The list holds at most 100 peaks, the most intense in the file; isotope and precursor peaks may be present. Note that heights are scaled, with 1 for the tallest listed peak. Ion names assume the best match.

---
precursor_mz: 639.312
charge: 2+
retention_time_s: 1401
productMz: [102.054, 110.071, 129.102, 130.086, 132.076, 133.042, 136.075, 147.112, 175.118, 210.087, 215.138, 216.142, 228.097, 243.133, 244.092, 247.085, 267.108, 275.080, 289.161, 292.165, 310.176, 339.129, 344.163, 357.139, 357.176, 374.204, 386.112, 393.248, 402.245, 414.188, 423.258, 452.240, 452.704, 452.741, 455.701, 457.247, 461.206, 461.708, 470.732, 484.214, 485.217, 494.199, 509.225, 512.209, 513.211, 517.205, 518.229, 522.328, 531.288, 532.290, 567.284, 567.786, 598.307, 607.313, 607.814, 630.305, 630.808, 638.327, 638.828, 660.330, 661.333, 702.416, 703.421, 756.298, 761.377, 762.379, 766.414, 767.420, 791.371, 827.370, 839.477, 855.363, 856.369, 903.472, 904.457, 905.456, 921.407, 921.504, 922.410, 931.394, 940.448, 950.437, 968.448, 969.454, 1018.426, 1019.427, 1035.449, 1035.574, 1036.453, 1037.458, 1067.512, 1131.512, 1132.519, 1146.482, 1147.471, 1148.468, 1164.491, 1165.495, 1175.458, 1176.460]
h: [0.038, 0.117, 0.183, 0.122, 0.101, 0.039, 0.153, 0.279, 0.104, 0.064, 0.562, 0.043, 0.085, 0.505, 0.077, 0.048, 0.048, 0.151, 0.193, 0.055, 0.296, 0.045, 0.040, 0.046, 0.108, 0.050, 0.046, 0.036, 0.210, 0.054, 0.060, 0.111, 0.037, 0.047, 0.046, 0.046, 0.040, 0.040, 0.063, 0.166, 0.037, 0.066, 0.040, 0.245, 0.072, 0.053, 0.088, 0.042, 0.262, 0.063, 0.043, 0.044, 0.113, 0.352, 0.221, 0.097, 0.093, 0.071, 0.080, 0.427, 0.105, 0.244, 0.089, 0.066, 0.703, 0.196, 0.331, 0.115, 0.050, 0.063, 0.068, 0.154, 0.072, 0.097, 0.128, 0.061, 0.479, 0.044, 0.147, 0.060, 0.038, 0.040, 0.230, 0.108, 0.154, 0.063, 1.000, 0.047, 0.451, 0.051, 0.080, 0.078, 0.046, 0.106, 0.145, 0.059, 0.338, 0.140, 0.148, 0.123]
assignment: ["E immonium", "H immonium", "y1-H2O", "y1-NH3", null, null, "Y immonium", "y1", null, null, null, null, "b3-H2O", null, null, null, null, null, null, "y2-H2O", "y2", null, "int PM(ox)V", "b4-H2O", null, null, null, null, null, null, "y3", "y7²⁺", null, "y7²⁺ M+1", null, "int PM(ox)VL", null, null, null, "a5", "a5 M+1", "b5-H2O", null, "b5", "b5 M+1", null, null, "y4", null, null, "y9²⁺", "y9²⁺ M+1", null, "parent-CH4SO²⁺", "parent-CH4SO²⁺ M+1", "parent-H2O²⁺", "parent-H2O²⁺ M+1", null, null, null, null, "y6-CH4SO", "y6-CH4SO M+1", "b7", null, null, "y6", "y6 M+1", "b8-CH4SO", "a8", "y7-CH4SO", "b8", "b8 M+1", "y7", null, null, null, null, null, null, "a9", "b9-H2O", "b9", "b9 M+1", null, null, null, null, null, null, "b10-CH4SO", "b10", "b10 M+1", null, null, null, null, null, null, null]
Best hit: GSTEHPM(ox)VLYK (confidence 99%)
Theoretical neutral mass: 1276.6122 Da | Explained intensity: 37% | Bonds covered: 7 of 10 | Neutral mass: 1276.609 Da
Apparently also in the isolation window: IENC(cam)TEEINR, charge 2, m/z 639.29; its peaks: y1 at 175.118, b2 at 243.133, y2 at 289.161, b3 at 357.176, y3 at 402.245, b4 at 517.205, y4 at 531.288, y5 at 660.330, y6 at 761.377, y7 at 921.407, y8 at 1035.449, y9 at 1164.491

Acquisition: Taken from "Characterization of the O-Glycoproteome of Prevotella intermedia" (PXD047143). The sample is from Prevotella intermedia ATCC 25611 = DSM 20706. Recorded for this sample: strain: ATCC 25611. Digestion protease: trypsin. The mass spectrometer used for acquisition was Orbitrap Fusion Lumos.